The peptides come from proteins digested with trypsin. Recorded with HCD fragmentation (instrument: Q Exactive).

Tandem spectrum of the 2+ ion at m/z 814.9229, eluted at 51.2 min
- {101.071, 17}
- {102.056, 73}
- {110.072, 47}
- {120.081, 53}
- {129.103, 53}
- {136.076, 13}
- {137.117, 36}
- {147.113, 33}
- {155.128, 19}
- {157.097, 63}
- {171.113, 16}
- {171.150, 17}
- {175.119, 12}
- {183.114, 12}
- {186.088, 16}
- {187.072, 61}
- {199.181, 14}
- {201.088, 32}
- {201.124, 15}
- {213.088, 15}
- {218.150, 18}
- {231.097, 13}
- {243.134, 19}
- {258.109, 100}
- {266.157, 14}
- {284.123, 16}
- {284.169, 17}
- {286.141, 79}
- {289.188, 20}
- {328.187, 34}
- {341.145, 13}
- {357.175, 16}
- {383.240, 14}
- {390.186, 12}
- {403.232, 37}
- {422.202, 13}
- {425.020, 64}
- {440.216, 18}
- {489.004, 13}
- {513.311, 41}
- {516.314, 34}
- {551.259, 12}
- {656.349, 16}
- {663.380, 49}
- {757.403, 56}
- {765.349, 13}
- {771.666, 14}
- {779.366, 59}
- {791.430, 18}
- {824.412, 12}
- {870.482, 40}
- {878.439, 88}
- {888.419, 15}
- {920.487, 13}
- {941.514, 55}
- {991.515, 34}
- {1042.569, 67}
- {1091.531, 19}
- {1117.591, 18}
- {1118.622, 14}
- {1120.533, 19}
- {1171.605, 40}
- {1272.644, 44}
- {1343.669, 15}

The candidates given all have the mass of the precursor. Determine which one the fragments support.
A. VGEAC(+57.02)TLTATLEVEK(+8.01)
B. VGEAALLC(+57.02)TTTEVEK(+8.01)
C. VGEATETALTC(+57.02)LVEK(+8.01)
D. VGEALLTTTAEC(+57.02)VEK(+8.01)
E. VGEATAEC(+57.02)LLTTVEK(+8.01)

Candidate C.

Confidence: 99%
Annotated peaks: 102.056 is imm. E; 129.103 is a2+; 137.117 is y1-H2O+; 155.128 is y1+; 157.097 is b2+; 258.109 is int GEA; 266.157 is y2-H2O+; 284.169 is y2+; 286.141 is b3+; 357.175 is b4+; 383.240 is y3+; 440.216 is b5-H2O+; 656.349 is y5+; 757.403 is y6+; 870.482 is y7+; 941.514 is y8+; 1042.569 is y9+; 1171.605 is y10+; 1272.644 is y11+